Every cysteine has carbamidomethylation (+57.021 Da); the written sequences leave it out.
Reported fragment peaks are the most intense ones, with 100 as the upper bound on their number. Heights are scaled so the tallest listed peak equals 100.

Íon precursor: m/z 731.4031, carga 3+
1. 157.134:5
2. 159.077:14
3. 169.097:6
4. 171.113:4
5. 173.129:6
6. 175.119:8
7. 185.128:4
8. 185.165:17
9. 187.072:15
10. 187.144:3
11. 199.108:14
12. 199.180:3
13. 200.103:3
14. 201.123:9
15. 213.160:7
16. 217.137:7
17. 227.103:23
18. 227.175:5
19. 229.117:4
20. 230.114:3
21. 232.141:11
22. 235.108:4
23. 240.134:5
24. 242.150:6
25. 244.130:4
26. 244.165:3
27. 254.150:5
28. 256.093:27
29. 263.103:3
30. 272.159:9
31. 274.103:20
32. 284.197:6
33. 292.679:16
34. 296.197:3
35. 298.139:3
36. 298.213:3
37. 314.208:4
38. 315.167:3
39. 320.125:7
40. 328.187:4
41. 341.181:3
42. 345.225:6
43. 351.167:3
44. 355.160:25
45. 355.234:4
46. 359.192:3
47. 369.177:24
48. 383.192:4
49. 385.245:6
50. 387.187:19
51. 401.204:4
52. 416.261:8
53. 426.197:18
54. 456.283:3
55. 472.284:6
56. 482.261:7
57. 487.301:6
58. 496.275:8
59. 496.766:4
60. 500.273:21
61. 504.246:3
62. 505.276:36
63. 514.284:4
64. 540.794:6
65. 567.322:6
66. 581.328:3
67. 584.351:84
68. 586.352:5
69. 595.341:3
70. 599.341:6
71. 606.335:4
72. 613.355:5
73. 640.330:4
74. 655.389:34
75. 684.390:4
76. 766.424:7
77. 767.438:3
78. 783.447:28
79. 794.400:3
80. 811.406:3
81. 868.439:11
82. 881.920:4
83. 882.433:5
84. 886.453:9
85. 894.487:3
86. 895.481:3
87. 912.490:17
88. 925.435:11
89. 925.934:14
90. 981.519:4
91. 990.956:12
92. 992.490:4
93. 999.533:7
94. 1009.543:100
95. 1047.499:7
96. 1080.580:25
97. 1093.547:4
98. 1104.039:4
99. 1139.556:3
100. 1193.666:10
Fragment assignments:
- 175.12: y1
- 232.14: y2
- 345.23: y3
- 416.26: y4
- 487.30: y5
- 584.35: y6
- 292.68: y6++
- 655.39: y7
- 783.45: y8
- 912.49: y9
- 1009.54: y10
- 505.28: y10++
- 1080.58: y11
- 540.79: y11++
- 1193.67: y12
- 187.07: b2
- 274.10: b3
- 387.19: b4
- 500.27: b5
- 599.34: b6
- 886.45: b9
- 999.53: b10
- 567.32: y6-NH3
- 766.42: y8-NH3
- 894.49: y9-H2O
- 496.28: y10-H2O++
- 496.77: y10-NH3++
- 256.09: b3-H2O
- 369.18: b4-H2O
- 482.26: b5-H2O
- 581.33: b6-H2O
- 868.44: b9-H2O
- 981.52: b10-H2O
- 159.08: a2
- 359.19: a4
- 157.13: int. LA-CO
- 169.10: int. AP
- 171.11: int. GL
- 173.13: int. SL-CO
- 185.13: int. LA
- 185.17: int. LV-CO
- 199.11: int. PE-CO
- 199.18: int. LL-CO
- 200.10: int. QA
- 201.12: int. SL
- 213.16: int. LV
- 227.10: int. PE
- 227.18: int. LL
- 229.12: int. VE
- 240.13: int. APA
- 242.15: int. AIG
- 254.15: int. ASL-H2O
- 272.16: int. ASL
- 284.20: int. GLL
- 296.20: int. SLL-H2O
- 298.14: int. APE
- 298.21: int. LLA
- 314.21: int. SLL
- 355.16: int. PEQ
- 355.23: int. GLLA
- 385.25: int. ASLL
- 401.20: int. ETGL
- 426.20: int. APEQ
Proposed peptide: DASLLVETGLLAPEQAPAAIGR
Estimated confidence: near certain, 99%
Mods: none
Calculated mass: 2191.1848 Da
Intensity explained: 83%
Bond coverage: 18 of 21
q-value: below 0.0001
From protein: 3-hydroxyacyl-CoA dehydrogenase (MXAN_2179, Q1DAC1)
Order not fixed by the main ion series: D1-A2, E7-G9

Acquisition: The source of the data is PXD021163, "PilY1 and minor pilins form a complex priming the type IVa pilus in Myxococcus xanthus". The specimen is from Myxococcus xanthus DK 1622. Conditions of this sample: strain: DK1622 derivative. Digestion was done with trypsin. Spectrometer: Q Exactive.